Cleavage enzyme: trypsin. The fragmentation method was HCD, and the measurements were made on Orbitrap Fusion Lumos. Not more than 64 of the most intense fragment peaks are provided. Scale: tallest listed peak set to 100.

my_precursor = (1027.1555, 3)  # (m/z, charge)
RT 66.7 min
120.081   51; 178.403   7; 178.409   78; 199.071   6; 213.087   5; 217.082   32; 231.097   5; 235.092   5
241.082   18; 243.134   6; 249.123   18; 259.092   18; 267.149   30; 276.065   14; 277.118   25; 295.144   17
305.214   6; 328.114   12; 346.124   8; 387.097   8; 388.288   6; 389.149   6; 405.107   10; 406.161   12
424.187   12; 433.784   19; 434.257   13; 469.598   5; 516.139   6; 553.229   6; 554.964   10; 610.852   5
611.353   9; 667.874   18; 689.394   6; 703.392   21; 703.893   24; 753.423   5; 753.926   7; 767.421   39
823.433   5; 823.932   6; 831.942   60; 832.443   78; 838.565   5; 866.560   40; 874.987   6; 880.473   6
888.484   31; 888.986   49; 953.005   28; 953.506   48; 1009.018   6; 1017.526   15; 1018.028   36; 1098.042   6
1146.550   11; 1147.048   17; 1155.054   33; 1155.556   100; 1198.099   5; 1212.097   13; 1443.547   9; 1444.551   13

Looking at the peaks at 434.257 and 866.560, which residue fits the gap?
Here the gap is 432.303, a match for lysine (K) with a TMTpro tag with its residue mass of 432.302.

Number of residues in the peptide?
20 amino acid residues.

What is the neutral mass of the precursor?
3078.445 Da, where the mass equals 3 times (m/z − 1.00728).

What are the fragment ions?
y2 +ES: 235.092
b1 +[TMTpro]-E: 434.257
b2 +K[TMTpro]: 866.560
b2^2: 433.784
b5^2 +PPC[Carbamidomethyl]: 610.852
b6^2 +N: 667.874
b7^2 +A: 703.392
b8^2 +Q: 767.421
b9^2 +E: 831.942
b10^2 +L: 888.484
b11^2 +E: 953.005
b12^2 +E: 1017.526
b14^2 +C[Carbamidomethyl]D: 1155.054
y2-H2O: 217.082
y3-H2O: 346.124
b9-NH3^2: 823.433
b12-NH3^2: 1009.018
b14-NH3^2: 1146.550
a2: 838.565
internal-EC[Carbamidomethyl]D-H2O: 387.097
internal-C[Carbamidomethyl]DI: 389.149
internal-EC[Carbamidomethyl]D: 405.107
internal-FEE: 406.161
internal-FFE: 424.187
internal-FFEE: 553.229
immonium F: 120.081
intact tag: 305.214
b7^2 M+1: 703.893
b9-NH3^2 M+1: 823.932
b9^2 M+1: 832.443
b10^2 M+1: 888.986
b11^2 M+1: 953.506
b12^2 M+1: 1018.028
b14-NH3^2 M+1: 1147.048

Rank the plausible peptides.
[TMTpro]-EK[TMTpro]PPC[Carbamidomethyl]NAQELEEC[Carbamidomethyl]DIFFEES - 0.99

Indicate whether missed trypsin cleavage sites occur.
None were missed.

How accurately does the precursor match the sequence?
The calculated m/z is 1027.1555, so the error is 0.0 ppm.